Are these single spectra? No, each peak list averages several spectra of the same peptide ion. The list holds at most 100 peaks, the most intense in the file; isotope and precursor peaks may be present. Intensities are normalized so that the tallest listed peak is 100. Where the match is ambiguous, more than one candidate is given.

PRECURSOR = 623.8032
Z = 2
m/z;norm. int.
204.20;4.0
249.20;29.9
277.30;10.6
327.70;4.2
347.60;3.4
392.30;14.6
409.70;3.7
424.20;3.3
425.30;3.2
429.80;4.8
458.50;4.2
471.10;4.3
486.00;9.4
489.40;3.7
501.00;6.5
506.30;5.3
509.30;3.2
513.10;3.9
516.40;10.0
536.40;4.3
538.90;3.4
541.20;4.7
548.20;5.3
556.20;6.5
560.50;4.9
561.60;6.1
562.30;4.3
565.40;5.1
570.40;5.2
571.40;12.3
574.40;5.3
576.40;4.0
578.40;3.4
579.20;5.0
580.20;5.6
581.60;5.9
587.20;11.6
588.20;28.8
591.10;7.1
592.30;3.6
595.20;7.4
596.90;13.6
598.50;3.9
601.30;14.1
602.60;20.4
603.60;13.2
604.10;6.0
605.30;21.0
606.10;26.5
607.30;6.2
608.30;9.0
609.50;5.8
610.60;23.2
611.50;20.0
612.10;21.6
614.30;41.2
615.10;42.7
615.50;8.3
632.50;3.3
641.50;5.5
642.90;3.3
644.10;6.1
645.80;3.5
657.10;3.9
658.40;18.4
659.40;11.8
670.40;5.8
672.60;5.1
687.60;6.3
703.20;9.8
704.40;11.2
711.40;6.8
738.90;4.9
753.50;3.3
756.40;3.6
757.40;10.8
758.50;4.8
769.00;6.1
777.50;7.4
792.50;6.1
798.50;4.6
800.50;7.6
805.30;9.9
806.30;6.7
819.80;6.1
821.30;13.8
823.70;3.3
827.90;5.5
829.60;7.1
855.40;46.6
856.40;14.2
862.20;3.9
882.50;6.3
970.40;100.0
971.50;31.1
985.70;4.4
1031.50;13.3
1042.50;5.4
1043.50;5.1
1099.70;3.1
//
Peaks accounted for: [(249.20, "a2"), (392.30, "b3"), (486.00, "y8++"), (588.20, "y4"), (615.10, "prec-H2O++"), (855.40, "y7"), (856.40, "y7 13C"), (970.40, "y8"), (971.50, "y8 13C")]
Peptide: YIDPAVYYDK
ID confidence: 0.99
Other contenders: none found
Molecular formula: C60H83N11O18 | Cleavages seen: 3 of 9 | From protein: DUF1769 family protein duc1 (duc1, O74504)

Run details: Species sampled: Schizosaccharomyces pombe. Fragmentation mode: CID. Fragments were measured at unit resolution, so match them within 0.5 m/z.